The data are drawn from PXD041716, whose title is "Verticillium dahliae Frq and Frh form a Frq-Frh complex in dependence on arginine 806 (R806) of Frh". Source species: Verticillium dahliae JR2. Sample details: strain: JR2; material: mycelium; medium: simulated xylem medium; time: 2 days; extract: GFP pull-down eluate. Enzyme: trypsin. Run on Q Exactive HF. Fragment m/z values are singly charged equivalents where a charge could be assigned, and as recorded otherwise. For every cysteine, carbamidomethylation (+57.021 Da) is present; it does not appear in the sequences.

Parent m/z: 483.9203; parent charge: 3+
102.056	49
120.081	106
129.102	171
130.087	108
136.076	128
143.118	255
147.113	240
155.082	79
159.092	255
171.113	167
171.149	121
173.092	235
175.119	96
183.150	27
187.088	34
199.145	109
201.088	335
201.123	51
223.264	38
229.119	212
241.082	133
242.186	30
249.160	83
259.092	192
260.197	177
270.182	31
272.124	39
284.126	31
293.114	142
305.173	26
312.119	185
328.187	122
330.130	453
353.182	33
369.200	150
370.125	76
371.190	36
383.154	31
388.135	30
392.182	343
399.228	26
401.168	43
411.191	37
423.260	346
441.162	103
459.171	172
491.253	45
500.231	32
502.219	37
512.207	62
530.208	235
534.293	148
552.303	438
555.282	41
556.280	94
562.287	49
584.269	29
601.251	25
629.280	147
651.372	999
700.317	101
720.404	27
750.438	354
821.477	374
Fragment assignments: [(147.113, "y1"), (260.197, "y2"), (423.260, "y3"), (552.303, "y4"), (651.372, "y5"), (750.438, "y6"), (821.477, "y7"), (201.088, "b2"), (330.130, "b3"), (459.171, "b4"), (530.208, "b5"), (629.280, "b6"), (700.317, "b7"), (129.102, "y1-H2O"), (130.087, "y1-NH3"), (242.186, "y2-H2O"), (534.293, "y4-H2O"), (312.119, "b3-H2O"), (441.162, "b4-H2O"), (173.092, "a2"), (502.219, "a5"), (143.118, "internal AV-CO"), (171.113, "internal AV"), (171.149, "internal VV-CO"), (199.145, "internal VV"), (201.123, "internal VE-CO"), (229.119, "internal VE"), (241.082, "internal EE-H2O"), (259.092, "internal EE"), (270.182, "internal VAV"), (293.114, "internal EY"), (328.187, "internal VVE"), (370.125, "internal EEE-H2O"), (371.190, "internal EAVA"), (388.135, "internal EEE"), (392.182, "internal VEY"), (491.253, "internal VVEY"), (102.056, "imm. E"), (136.076, "imm. Y")]
Sequence: AEEEAVAVVEYIK (confidence 99%)
Molecular formula: C65H104N14O23
Error: -0.6 ppm
Share of listed intensity explained: 84%
Cleavages seen: 11 of 12
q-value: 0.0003
Protein: Dihydrolipoyl dehydrogenase (BJF96_g10033, A0A2J8D0L6)
Location: 366-378